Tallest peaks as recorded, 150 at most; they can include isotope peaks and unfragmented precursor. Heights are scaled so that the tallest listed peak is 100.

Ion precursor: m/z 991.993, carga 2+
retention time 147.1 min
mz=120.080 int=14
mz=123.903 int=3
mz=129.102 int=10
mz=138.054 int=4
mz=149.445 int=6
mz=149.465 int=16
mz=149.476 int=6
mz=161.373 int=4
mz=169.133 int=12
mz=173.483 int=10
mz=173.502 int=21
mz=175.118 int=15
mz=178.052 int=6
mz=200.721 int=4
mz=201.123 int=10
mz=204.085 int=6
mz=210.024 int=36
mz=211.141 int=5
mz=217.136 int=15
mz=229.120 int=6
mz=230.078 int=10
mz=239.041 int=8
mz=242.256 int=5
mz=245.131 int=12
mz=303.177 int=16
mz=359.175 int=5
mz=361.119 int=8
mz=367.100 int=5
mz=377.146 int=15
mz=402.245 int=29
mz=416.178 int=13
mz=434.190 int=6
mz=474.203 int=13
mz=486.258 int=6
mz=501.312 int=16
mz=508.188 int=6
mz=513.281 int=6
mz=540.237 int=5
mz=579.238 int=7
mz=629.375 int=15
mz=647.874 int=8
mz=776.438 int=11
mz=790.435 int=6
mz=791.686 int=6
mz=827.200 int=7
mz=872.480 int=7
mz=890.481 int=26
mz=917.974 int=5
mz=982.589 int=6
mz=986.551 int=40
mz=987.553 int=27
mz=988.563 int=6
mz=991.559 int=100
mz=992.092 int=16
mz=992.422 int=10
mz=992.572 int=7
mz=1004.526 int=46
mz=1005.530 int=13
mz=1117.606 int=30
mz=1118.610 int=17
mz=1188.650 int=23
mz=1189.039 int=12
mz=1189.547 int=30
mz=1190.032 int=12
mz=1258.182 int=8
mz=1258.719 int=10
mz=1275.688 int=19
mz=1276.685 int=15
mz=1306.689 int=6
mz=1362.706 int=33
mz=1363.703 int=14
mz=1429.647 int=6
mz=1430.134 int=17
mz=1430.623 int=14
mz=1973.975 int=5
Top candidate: LMNDFSSALNNFQVVQR - very strong, 99%
Mods: none
Monoisotopic mass: 1981.9680 Da
Share of listed intensity explained: 45%
Bond coverage: 15 of 16
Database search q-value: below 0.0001
Observed mass: 1981.971 Da
Residues the ladder does not order: L1-M2
Annotated peaks:
- 175.118: y1
- 303.177: y2
- 402.245: y3
- 501.312: y4
- 629.375: y5
- 776.438: y6
- 890.481: y7
- 1004.526: y8
- 1117.606: y9
- 1188.650: y10
- 1275.688: y11
- 1362.706: y12
- 245.131: b2
- 359.175: b3
- 474.203: b4
- 1189.547: b11-H2O
- 217.136: a2
- 230.078: internal ND
- 361.119: internal MND
- 377.146: internal NDF
- 508.188: internal MNDF
- 120.080: imm(F)
- 1005.530: y8 13C
- 1118.610: y9 13C
- 1276.685: y11 13C
- 1363.703: y12 13C

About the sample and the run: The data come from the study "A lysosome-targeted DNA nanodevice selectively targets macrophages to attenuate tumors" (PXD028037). The analysed material came from Mus musculus. The proteins had been digested by trypsin. How were the spectra acquired? On Orbitrap Fusion Lumos, using HCD.